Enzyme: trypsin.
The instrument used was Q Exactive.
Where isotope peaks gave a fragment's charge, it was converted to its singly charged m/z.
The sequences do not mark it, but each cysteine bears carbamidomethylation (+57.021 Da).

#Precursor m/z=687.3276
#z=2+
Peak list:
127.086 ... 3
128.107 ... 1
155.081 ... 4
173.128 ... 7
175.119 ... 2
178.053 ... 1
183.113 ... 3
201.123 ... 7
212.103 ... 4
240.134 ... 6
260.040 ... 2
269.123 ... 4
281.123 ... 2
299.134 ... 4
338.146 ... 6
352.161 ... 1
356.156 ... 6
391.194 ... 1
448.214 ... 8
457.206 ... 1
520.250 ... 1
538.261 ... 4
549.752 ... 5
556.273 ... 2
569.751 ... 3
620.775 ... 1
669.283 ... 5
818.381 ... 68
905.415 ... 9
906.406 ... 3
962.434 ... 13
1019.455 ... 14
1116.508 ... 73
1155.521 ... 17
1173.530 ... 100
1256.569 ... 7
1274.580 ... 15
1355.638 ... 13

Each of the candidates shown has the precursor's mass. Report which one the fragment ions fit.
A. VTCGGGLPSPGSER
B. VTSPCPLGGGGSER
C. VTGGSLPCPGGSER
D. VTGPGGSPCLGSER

VTGPGGSPCLGSER, option D.

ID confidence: 99%
Peaks accounted for:
int GP-28: 127.086
int GP: 155.081
a2: 173.128
y1: 175.119
b2-18: 183.113
b2: 201.123
int GPG: 212.103
b3-18: 240.134
int GPGG: 269.123
int PGGS: 299.134
y3: 391.194
y4: 448.214
b7-18: 538.261
y11-18^2+: 549.752
b7: 556.273
y7: 818.381
y8: 905.415
y9: 962.434
y10: 1019.455
y11: 1116.508
y12-18: 1155.521
y12: 1173.530
y13-18: 1256.569
y13: 1274.580